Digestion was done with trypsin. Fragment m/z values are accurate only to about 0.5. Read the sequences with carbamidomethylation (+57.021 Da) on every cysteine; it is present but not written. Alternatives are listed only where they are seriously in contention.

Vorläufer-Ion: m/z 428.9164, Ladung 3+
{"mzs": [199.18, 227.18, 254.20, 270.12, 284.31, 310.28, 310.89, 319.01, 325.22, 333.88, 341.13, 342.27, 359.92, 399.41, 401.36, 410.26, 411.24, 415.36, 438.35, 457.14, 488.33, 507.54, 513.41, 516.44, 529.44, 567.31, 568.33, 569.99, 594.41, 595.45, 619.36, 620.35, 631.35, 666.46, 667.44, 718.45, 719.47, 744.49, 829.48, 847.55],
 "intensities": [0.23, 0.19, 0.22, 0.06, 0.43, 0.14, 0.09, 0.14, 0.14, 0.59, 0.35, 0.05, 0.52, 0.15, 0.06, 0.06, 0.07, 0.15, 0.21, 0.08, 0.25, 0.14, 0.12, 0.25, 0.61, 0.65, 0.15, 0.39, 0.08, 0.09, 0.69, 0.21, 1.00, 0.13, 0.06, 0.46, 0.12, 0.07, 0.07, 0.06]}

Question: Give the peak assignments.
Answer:
mz,ion
254.20,b2
284.31,b5(2+)
310.28,y5(2+)
325.22,b3
333.88,b6(2+)
359.92,y6(2+)
399.41,b7(2+)
410.26,a4
415.36,y7-H2O(2+)
438.35,b4
488.33,y4
507.54,y9-H2O(2+)
513.41,b9(2+)
516.44,y9(2+)
567.31,b5
568.33,b5 iso1
569.99,b10(2+)
619.36,y5
620.35,y5 iso1
666.46,b6
667.44,b6 iso1
718.45,y6
719.47,y6 iso1
829.48,y7-H2O
847.55,y7

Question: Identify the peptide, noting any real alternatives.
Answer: RPALEVMDILK, 99%

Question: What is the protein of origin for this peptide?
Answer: Small ribosomal subunit protein mS29 (A0A8W8I0Q6), residues 94 to 104 (not unique: other genes encoding it, 3).

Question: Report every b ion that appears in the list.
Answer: b2, b3, b4, b5, b6, b7, b9 and b10.

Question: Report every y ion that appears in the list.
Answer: y4, y5, y6, y7 and y9.

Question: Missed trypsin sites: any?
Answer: None were missed.